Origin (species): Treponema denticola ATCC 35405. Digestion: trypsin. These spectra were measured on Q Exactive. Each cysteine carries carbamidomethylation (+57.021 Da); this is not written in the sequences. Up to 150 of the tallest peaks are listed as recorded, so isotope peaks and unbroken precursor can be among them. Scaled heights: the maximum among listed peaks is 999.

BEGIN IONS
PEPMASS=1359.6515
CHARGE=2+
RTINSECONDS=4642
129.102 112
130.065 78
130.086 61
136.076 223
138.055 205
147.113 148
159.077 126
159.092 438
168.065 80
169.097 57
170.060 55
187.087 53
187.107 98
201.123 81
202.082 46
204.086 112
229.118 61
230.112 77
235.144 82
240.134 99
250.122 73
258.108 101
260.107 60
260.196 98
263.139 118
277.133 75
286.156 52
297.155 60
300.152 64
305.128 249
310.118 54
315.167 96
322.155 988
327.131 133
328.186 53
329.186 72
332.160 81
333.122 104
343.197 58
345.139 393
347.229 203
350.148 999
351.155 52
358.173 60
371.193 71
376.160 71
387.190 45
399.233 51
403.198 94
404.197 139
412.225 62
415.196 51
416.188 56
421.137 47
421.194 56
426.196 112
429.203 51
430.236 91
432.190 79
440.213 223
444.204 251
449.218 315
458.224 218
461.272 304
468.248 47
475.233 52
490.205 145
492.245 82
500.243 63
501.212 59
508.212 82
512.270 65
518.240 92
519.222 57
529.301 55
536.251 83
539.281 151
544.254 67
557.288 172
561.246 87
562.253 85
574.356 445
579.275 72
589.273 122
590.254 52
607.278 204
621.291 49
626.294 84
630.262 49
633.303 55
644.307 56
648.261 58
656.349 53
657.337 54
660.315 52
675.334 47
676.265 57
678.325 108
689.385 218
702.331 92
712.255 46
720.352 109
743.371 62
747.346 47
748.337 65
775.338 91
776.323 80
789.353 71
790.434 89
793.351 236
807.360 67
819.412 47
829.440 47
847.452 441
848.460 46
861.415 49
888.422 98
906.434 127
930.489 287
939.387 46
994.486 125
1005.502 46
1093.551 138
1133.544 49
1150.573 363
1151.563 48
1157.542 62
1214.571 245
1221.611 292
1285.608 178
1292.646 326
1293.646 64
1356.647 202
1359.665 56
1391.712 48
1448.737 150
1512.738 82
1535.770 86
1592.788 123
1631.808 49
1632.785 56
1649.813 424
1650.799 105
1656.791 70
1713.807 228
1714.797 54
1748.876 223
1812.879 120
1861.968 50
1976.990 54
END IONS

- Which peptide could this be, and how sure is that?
  WYVSAADIVGGSGVAAGYM[Oxidation]GTDLNSLK (prob. 0.99)

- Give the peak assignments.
  m/z 129.102: y1-H2O
m/z 130.086: y1-NH3
m/z 136.076: imm(Y)
m/z 147.113: y1
m/z 159.077: int SA
m/z 159.092: imm(W)
m/z 169.097: int VS-H2O
m/z 187.107: int VS
m/z 201.123: int SL
m/z 202.082: int NS
m/z 229.118: int DI
m/z 230.112: int SAA
m/z 235.144: int YV-CO
m/z 258.108: int AAD
m/z 260.196: y2
m/z 263.139: int YV
m/z 297.155: int LNS-H2O
m/z 300.152: int ADI
m/z 315.167: int LNS
m/z 322.155: a2
m/z 328.186: int DIV
m/z 345.139: int SAAD
m/z 347.229: y3
m/z 350.148: b2
m/z 351.155: b2+i
m/z 371.193: int AADI
m/z 387.190: int GTDL
m/z 421.137: int M[Oxidation]GTD
m/z 449.218: b3
m/z 461.272: y4
m/z 518.240: b4-H2O
m/z 536.251: b4
m/z 574.356: y5
m/z 589.273: b5-H2O
m/z 660.315: b6-H2O
m/z 678.325: b6
m/z 689.385: y6
m/z 775.338: b7-H2O
m/z 790.434: y7
m/z 793.351: b7
m/z 829.440: y8-H2O
m/z 847.452: y8
m/z 848.460: y8+i
m/z 888.422: b8-H2O
m/z 906.434: b8
m/z 930.489: y9-CH4SO
m/z 994.486: y9
m/z 1005.502: b9
m/z 1093.551: y10-CH4SO
m/z 1150.573: y11-CH4SO
m/z 1157.542: y10
m/z 1214.571: y11
m/z 1221.611: y12-CH4SO
m/z 1285.608: y12
m/z 1292.646: y13-CH4SO
m/z 1293.646: y13-CH4SO+i
m/z 1356.647: y13
m/z 1359.665: precursor²⁺
m/z 1391.712: y14-CH4SO
m/z 1448.737: y15-CH4SO
m/z 1512.738: y15
m/z 1535.770: y16-CH4SO
m/z 1592.788: y17-CH4SO
m/z 1649.813: y18-CH4SO
m/z 1656.791: y17
m/z 1713.807: y18
m/z 1714.797: y18+i
m/z 1748.876: y19-CH4SO
m/z 1812.879: y19
m/z 1861.968: y20-CH4SO
m/z 1976.990: y21-CH4SO